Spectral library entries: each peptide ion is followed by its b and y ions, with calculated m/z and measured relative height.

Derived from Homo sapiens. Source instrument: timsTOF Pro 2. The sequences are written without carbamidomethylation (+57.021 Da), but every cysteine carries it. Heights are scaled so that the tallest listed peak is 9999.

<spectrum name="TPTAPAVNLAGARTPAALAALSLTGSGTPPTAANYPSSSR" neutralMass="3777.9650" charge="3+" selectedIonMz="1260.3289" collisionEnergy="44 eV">
<mass>371.193 533.268 624.304 638.351 674.828 696.331 810.374 881.411 908.507 1065.108 1144.142 1150.549 1187.658 1229.632 1247.601 1266.693 1405.671</mass>
<intensity>3000 8857 7856 4143 5000 9999 5859 7426 1428 3427 1428 1571 6000 3000 4428 7001 3142</intensity>
<ion>"b4" "y5" "y12^2" "b7" "y13^2" "y6" "y7" "y8" "b20^2" "b23^2" "b25^2" "y11" "b26^2" "y26^2" "y12" "b28^2" "y14"</ion>
</spectrum>

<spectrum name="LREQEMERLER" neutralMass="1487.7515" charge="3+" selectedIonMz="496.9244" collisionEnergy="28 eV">
<mass>175.119 287.177 417.219 417.246 458.713 481.740 527.294 536.764 545.769 573.347 593.306 610.290 656.336 657.827 787.377 916.419 962.472</mass>
<intensity>5117 4882 1279 5117 1279 3952 9999 5346 5463 4650 3257 5234 3022 8837 6513 6161 5234</intensity>
<ion>"y1" "y4^2" "y6^2" "y3" "b7^2" "y7^2" "b4" "b8^2" "y8^2" "y4" "b9^2" "y9^2" "b5" "b10^2" "b6" "b7" "y7"</ion>
</spectrum>

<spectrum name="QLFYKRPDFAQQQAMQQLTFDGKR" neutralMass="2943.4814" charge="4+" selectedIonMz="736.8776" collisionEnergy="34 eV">
<mass>360.235 389.218 475.262 482.764 622.331 647.832 723.378 761.894 775.891 825.923 836.462 836.478 861.442 926.962 964.521 990.991 1048.557 1092.580 1195.626 1223.620 1422.716</mass>
<intensity>9999 3713 3427 3571 3571 6142 7714 7001 3427 1428 3000 1428 3713 3286 6430 7856 6430 1571 1428 6572 3999</intensity>
<ion>"y3" "b3" "y4" "y8^2" "y5" "y11^2" "y6" "b12^2" "y13^2" "b13^2" "y7" "b6" "b14^2" "b15^2" "y8" "b16^2" "b8" "y9" "b9" "y10" "y12"</ion>
</spectrum>

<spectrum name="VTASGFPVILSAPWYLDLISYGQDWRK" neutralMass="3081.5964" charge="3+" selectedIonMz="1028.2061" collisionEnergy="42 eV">
<mass>359.193 416.214 520.251 563.282 789.400 952.464 970.489 1006.007 1039.496 1049.523 1106.065 1260.668 1334.202 1406.229 1493.775</mass>
<intensity>5532 2340 9999 7870 6381 5317 4892 8085 7870 5107 5317 7236 6381 5746 2127</intensity>
<ion>"b4" "b5" "y8^2" "b6" "y6" "y7" "y15^2" "y16^2" "y8" "y17^2" "y18^2" "y21^2" "y22^2" "y24^2" "y12"</ion>
</spectrum>

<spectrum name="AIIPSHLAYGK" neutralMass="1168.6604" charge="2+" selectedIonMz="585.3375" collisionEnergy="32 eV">
<mass>367.198 438.235 551.319 619.356 688.378 775.410 872.462 985.547 1098.631</mass>
<intensity>5493 5317 1081 1892 5136 2071 9999 901 1802</intensity>
<ion>"y3" "y4" "y5" "b6" "y6" "y7" "y8" "y9" "y10"</ion>
</spectrum>

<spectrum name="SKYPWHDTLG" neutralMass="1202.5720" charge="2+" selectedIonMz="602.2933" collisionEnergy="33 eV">
<mass>379.198 542.257 728.336 825.389 988.452 1015.463</mass>
<intensity>3530 9999 2705 8236 3176 5527</intensity>
<ion>"b3" "y5" "y6" "y7" "y8" "b8"</ion>
</spectrum>

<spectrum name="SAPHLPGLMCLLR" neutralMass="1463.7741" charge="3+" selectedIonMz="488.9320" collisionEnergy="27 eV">
<mass>288.203 393.188 401.287 506.272 536.804 561.318 660.346 689.378 692.358 773.430 805.442 862.464 959.516</mass>
<intensity>6855 9999 4831 5956 4606 7641 8090 1124 2585 3708 1124 2585 2585</intensity>
<ion>"y2" "b4" "y3" "b5" "y9^2" "y4" "b7" "y12^2" "y5" "b8" "y6" "y7" "y8"</ion>
</spectrum>

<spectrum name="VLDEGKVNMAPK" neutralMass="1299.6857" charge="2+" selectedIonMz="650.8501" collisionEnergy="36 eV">
<mass>244.166 328.187 457.229 560.286 642.346 787.449 844.471 855.457 973.514 1057.535 1088.541</mass>
<intensity>6420 1357 9999 6420 1852 4692 2839 5063 5678 6049 3086</intensity>
<ion>"y2" "b3" "b4" "y5" "b6" "y7" "y8" "b8" "y9" "b10" "y10"</ion>
</spectrum>

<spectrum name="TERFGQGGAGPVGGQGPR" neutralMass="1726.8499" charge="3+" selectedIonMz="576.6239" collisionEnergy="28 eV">
<mass>384.212 387.199 388.688 412.722 417.199 457.252 481.228 514.273 529.754 534.267 571.295 591.289 670.363 719.347 767.416 776.369 777.376 824.437 895.474 904.427 961.449 1009.517 1214.591</mass>
<intensity>4960 3440 2159 5200 6240 1839 960 4960 4880 1999 9999 3999 5278 1760 3840 4880 2881 2320 800 6401 7201 3679 800</intensity>
<ion>"y8^2" "b3" "b7^2" "y9^2" "b8^2" "y4" "b10^2" "y5" "b11^2" "b4" "y6" "b5" "y7" "b6" "y8" "b7" "b17^2" "y9" "y10" "b9" "b10" "y12" "b13"</ion>
</spectrum>

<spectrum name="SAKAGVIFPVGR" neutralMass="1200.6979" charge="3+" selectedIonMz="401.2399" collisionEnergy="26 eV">
<mass>331.209 415.230 428.262 514.298 514.300 575.330 627.382</mass>
<intensity>3708 3547 9999 2097 4194 5644 5966</intensity>
<ion>"y3" "b5" "y4" "b6" "b11^2" "y5" "b7"</ion>
</spectrum>

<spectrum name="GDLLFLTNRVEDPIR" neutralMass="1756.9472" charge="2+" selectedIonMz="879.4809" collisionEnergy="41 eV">
<mass>385.256 500.283 659.376 728.394 998.538 1258.679 1373.706</mass>
<intensity>9999 2673 535 1871 2246 535 5615</intensity>
<ion>"y3" "y4" "b6" "y6" "y8" "b11" "b12"</ion>
</spectrum>